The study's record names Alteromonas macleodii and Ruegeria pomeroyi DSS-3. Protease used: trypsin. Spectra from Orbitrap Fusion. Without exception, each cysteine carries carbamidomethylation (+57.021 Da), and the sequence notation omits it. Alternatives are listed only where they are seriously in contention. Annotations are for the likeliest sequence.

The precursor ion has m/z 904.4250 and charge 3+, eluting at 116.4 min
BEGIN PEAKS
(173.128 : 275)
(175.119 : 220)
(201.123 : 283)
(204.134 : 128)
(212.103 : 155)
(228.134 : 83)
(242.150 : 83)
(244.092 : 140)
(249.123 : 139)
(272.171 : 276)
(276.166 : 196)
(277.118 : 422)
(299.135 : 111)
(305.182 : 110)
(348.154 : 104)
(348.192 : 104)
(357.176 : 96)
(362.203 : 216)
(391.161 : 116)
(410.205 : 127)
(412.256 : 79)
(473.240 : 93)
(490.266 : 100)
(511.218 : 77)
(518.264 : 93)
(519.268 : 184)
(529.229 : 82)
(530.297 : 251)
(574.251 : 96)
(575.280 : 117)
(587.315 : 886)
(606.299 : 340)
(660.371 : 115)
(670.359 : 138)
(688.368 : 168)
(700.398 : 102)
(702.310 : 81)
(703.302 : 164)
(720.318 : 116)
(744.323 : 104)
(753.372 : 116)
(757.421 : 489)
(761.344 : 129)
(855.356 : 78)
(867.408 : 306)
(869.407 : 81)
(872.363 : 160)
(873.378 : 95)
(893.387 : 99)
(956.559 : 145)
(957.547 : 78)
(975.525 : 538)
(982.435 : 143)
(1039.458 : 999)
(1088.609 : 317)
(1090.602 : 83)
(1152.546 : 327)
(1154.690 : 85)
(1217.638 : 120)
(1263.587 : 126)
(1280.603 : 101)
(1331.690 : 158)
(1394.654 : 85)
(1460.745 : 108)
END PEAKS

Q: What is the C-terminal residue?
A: R (arginine).

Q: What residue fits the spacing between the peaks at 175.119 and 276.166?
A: The observed gap, 101.047, agrees with the residue mass of threonine (T), 101.048.

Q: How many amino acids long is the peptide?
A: Peptide length = 25 residues.

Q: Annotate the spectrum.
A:
| m/z | ion |
|---|---|
| 175.119 | y1 |
| 228.134 | internal GLG |
| 242.150 | internal AGL |
| 249.123 | a2 |
| 276.166 | y2 |
| 277.118 | b2 |
| 299.135 | internal PNS |
| 348.154 | b3 |
| 490.266 | a5 |
| 518.264 | b5 |
| 519.268 | y4 |
| 529.229 | internal PNSTE |
| 575.280 | b6 |
| 606.299 | y5 |
| 660.371 | a7 |
| 670.359 | b7-H2O |
| 688.368 | b7 |
| 753.372 | y6 |
| 867.408 | y7 |
| 982.435 | y8 |
| 1039.458 | y9 |
| 1152.546 | y10 |
| 1263.587 | y11-NH3 |
| 1280.603 | y11 |
| 1394.654 | y12 |

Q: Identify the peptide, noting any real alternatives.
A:
1) FEAGLGLPNSTETNQLGDNFSGWTR 0.99
Probably co-isolated: SLFENELAFGIGPAGTGK (2+), giving b2 201.123, y2 204.134, y3 305.182, b3 348.192, y4 362.203, y6 530.297, y7 587.315, y8 700.398, b6 720.318, y9 757.421, y11 975.525, y12 1088.609, y14 1331.690, y15 1460.745